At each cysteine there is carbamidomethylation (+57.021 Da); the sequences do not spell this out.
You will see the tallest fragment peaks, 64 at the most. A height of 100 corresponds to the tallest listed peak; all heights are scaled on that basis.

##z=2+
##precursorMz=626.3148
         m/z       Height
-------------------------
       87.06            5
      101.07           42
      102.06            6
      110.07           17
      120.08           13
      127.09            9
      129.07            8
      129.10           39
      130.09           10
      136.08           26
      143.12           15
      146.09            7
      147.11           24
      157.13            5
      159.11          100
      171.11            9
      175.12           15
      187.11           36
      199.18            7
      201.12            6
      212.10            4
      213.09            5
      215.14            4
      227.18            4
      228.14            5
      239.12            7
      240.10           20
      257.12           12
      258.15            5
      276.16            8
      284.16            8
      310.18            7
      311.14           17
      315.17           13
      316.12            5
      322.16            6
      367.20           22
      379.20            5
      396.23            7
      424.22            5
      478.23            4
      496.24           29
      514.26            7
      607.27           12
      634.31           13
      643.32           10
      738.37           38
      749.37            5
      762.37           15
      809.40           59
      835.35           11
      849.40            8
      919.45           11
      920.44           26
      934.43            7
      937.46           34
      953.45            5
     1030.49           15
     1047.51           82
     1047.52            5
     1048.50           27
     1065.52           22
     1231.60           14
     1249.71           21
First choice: SVQQAIEEGYK (prob. 99%)
Mods: none; Precursor error: +0.6 ppm; Share of listed intensity explained: 66%; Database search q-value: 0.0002; Protein: Protein translocase subunit SecD (secD, A0A7H8UL54); Location: 537-547; Protein's organism: Enterobacter cloacae; Precursor neutral mass: 1250.615 Da
Peak assignments: 101.07: imm(Q); 102.06: imm(E); 129.10: y1-H2O; 130.09: y1-NH3; 136.08: imm(Y); 147.11: y1; 159.11: a2; 187.11: b2; 228.14: int(VQ); 257.12: int(QQ); 310.18: y2; 315.17: b3; 316.12: int(EEG); 367.20: y3; 478.23: y4-H2O; 496.24: y4; 514.26: b5; 607.27: y5-H2O; 738.37: y6; 809.40: y7; 919.45: y8-H2O; 920.44: y8-NH3; 937.46: y8; 1047.51: y9-H2O; 1048.50: y9-NH3; 1065.52: y9

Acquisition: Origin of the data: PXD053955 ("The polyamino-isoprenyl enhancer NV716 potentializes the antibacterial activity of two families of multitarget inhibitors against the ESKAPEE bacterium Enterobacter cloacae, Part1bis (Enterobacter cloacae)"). The sample analysed here came from Enterobacter cloacae. Enzyme used for proteolysis: trypsin. The measurements were made on Q Exactive Plus. Note that fragments of known charge are reported as if singly charged.